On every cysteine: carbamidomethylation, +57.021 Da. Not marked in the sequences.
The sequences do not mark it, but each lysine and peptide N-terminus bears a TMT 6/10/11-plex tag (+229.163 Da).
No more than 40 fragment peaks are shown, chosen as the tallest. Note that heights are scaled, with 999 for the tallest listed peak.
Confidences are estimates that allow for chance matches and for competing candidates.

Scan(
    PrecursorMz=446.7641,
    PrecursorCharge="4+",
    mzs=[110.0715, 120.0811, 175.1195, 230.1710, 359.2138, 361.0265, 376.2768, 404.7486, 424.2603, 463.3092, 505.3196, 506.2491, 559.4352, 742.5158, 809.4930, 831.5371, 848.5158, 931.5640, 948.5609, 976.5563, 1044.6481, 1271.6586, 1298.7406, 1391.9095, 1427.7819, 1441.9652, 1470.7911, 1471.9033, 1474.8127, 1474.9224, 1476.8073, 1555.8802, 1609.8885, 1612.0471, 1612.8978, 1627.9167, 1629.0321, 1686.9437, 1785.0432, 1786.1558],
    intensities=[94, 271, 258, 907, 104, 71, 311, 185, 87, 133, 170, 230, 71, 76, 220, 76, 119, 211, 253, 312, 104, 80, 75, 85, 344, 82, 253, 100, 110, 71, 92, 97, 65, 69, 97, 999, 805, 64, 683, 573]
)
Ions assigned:
  230.1710 intact tag
  976.5563 b4
  376.2768 y1
  120.0811 imm F
  948.5609 a4
  404.7486 y4++
  505.3196 y2
  424.2603 b3++
  559.4352 a1
Likeliest peptide: KMEEFREK
Confidence: very high, 99%
Modified residues: only the fixed ones | Elemental formula: C71[13C]12H137N16[15N]3O21S | Theoretical neutral mass: 1783.0271 Da | Intensity explained: 29% | Cleavages seen: 4 of 7 | Source protein: Proline-serine-threonine phosphatase-interacting protein 2 (PSTPIP2, Q9H939) | Location: 104-111 | Species: Homo sapiens | Precursor neutral mass: 1783.027 Da | Order not fixed by the main ion series: K1-E3, F5-R6

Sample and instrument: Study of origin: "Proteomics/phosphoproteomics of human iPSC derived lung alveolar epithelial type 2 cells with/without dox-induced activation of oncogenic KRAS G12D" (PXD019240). The specimen is from Homo sapiens. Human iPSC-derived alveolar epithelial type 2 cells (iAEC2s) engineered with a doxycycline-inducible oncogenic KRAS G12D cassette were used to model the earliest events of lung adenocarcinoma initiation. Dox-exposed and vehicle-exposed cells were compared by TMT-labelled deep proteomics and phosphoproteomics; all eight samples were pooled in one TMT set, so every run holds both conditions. The proteins underwent trypsin digestion. The measurements were made on Q Exactive HF-X. Multiply charged fragments may be listed at their singly charged m/z, since the data were charge-deconvoluted.